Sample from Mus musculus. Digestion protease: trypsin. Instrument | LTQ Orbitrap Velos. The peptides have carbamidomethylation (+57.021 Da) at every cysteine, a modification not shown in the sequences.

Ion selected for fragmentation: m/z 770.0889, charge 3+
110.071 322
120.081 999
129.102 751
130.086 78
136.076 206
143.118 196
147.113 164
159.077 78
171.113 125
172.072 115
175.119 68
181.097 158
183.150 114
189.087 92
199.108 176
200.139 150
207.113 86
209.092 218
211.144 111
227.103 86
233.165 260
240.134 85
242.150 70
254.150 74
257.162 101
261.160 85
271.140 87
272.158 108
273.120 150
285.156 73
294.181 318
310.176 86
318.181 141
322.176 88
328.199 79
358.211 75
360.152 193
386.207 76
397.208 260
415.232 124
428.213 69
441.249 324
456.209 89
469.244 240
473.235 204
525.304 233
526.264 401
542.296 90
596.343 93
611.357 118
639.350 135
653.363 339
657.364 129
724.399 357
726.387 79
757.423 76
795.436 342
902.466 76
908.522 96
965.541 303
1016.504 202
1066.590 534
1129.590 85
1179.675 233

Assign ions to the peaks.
{"immonium F": 120.08, "y1-H2O": 129.10, "y1-NH3": 130.09, "immonium Y": 136.08, "int. GI-CO": 143.12, "y1": 147.11, "int. TG": 159.08, "int. GI": 171.11, "int. GN": 172.07, "int. PL-CO": 183.15, "int. ST": 189.09, "y3²⁺": 199.11, "int. AK": 200.14, "b2-H2O": 209.09, "int. PL": 211.14, "b2": 227.10, "int. LF-CO": 233.17, "int. GLA": 242.15, "y4-H2O²⁺": 254.15, "int. GAK": 257.16, "int. LF": 261.16, "int. AAGA": 271.14, "int. ITG": 272.16, "int. TGN": 273.12, "int. GNI": 285.16, "y2": 310.18, "y6-H2O²⁺": 318.18, "b3-H2O": 322.18, "int. AGAK": 328.20, "int. PLF": 358.21, "int. STGN": 360.15, "int. TGNI": 386.21, "y3": 397.21, "int. PLFG": 415.23, "b4-H2O": 469.24, "y4": 525.30, "b5-H2O": 526.26, "y5": 596.34, "b6-H2O": 639.35, "y6": 653.36, "b6": 657.36, "y7": 724.40, "b7-H2O": 726.39, "y8": 795.44, "b9": 902.47, "y9": 908.52, "y10": 965.54, "b10": 1016.50, "y11": 1066.59, "b11": 1129.59, "y12": 1179.68}

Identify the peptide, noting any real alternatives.
1. EPLFGISTGNIITGLAAGAKSYK | 99%

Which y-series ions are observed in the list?
y1, y2, y3, y4, y5, y6, y7, y8, y9, y10, y11 and y12.

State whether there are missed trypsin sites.
Number missed: 1, directly after K20.

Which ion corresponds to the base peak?
m/z: 120.081 | Ion: immonium F | Description: the immonium ion of phenylalanine